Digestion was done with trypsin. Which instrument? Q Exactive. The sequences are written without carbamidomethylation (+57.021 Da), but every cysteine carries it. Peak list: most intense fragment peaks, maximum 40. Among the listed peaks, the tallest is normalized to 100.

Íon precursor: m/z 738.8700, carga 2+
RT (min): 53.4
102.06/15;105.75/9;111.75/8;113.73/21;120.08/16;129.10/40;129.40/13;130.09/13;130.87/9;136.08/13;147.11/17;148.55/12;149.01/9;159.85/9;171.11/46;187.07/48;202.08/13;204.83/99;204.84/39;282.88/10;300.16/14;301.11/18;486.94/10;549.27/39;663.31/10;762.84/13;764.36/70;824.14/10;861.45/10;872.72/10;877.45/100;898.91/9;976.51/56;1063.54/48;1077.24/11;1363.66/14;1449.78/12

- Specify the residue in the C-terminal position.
  Lysine (K).

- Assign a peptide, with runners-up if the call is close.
  IGENSVITNCELK (prob. 99%)

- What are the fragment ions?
  y_7 = 877.45; y_6 = 764.36; y_8 = 976.51; GE internal = 187.07; y_9 = 1063.54; b_2 = 171.11; y_1-H2O = 129.10; y_4 = 549.27; GEN internal = 301.11; y_1 = 147.11; immonium E = 102.06; b_3 = 300.16; y_12 = 1363.66; NS internal = 202.08; y_1-NH3 = 130.09; y_5 = 663.31

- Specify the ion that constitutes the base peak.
  The identity of the m/z 877.45 peak is y_7: the last 7 residues (ITNCELK), charge 1+.

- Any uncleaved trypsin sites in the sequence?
  Missed cleavages: none.

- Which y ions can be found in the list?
  y1, y4, y5, y6, y7, y8, y9 and y12.

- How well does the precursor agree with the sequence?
  The computed m/z is 738.8718; the error is therefore -2.4 ppm.